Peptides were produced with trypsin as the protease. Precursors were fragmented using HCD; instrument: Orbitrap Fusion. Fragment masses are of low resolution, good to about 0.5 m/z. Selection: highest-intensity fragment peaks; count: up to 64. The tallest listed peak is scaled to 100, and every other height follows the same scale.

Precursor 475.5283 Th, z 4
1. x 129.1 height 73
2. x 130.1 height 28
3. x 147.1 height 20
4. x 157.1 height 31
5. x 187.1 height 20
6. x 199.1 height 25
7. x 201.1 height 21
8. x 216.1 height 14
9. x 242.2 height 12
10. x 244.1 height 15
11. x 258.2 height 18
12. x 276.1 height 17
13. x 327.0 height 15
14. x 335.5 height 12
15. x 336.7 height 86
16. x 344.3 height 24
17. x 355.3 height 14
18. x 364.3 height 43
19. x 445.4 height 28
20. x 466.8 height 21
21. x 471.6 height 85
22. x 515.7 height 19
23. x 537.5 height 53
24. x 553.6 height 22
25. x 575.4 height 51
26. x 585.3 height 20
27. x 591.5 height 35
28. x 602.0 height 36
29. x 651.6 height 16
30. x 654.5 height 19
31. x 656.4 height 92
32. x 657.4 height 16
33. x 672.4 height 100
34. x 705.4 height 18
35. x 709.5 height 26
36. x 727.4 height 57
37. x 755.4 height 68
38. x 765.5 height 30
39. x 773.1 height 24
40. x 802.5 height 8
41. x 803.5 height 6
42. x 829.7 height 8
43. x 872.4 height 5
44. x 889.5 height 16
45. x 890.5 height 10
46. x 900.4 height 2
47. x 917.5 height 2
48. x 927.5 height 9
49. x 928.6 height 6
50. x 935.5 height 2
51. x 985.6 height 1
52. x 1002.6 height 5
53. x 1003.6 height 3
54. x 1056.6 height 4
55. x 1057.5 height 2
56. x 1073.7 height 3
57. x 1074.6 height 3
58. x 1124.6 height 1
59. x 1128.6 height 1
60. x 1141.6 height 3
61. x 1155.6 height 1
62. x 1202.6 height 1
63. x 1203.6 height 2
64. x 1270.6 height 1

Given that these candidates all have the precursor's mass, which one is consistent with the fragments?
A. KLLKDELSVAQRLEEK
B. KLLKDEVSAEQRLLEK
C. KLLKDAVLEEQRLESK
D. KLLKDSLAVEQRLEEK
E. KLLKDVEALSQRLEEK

Option: E; peptide: KLLKDVEALSQRLEEK. Counting the matched b and y ions gives 15 for A, 16 for B, 13 for C, 13 for D and 19 for E.

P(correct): 0.99
Fragment assignments: 147.1 (y1), 276.1 (y2), 802.5 (y6), 889.5 (y7), 445.4 (y7++), 1002.6 (y8), 1073.7 (y9), 537.5 (y9++), 1202.6 (y10), 602.0 (y10++), 651.6 (y11++), 773.1 (y13++), 515.7 (y13+++), 829.7 (y14++), 553.6 (y14+++), 591.5 (y15+++), 242.2 (b2), 355.3 (b3), 129.1 (y1-H2O), 258.2 (y2-H2O), 656.4 (y5-H2O), 872.4 (y7-NH3), 1056.6 (y9-NH3), 585.3 (b15+++ or y15-H2O+++), 657.4 (y5-H2O M+1), 890.5 (y7 M+1), 1003.6 (y8 M+1), 1057.5 (y9-NH3 M+1), 1074.6 (y9 M+1)